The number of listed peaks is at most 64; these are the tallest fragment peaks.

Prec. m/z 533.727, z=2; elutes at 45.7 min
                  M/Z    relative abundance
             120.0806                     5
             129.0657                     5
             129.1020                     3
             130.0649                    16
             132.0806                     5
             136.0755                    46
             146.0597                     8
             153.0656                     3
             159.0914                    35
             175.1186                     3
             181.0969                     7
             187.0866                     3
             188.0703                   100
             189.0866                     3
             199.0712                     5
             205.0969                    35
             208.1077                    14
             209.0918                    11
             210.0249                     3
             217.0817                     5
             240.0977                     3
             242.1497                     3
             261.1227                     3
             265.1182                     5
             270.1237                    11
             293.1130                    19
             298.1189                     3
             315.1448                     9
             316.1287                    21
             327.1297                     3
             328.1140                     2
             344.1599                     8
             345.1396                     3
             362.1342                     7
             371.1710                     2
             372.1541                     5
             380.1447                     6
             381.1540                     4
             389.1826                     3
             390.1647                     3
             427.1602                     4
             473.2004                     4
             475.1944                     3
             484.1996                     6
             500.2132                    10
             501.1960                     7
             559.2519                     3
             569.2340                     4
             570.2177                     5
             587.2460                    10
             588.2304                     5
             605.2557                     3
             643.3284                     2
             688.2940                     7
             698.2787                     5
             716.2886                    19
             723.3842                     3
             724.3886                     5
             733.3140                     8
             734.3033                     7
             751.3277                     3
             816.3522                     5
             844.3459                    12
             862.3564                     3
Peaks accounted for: 205.0969 = y1; 389.1826 = b3; 605.2557 = b5; 734.3033 = b6; 862.3564 = b7; 187.0866 = y1-H2O; 315.1448 = y2-H2O; 316.1287 = y2-NH3; 208.1077 = b2-H2O; 209.0918 = b2-NH3; 371.1710 = b3-H2O; 372.1541 = b3-NH3; 500.2132 = b4-H2O; 501.1960 = b4-NH3; 587.2460 = b5-H2O; 588.2304 = b5-NH3; 716.2886 = b6-H2O; 844.3459 = b7-H2O; 189.0866 = int(ES-CO); 199.0712 = int(ES-H2O); 217.0817 = int(ES); 261.1227 = int(PY); 265.1182 = int(YE-CO); 293.1130 = int(YE); 327.1297 = int(SEQ-H2O); 345.1396 = int(SEQ); 362.1342 = int(YES-H2O); 380.1447 = int(YES); 390.1647 = int(PYE); 136.0755 = Imm-Y; 159.0914 = Imm-W
Top hit: QPYESEQW
Assignment confidence: very high
Also possible: none
PTMs: none; Formula: C48H63N11O17; Calculated monoisotopic mass: 1065.4403 Da; Backbone bonds with an ion: 4 of 7; Residues the ladder does not order: Q1-Y3, E4-S5

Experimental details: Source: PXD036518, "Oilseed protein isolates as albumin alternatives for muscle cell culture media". The digestion used trypsin. Tandem mass spectra were obtained on Orbitrap Exploris 480 by means of HCD fragmentation.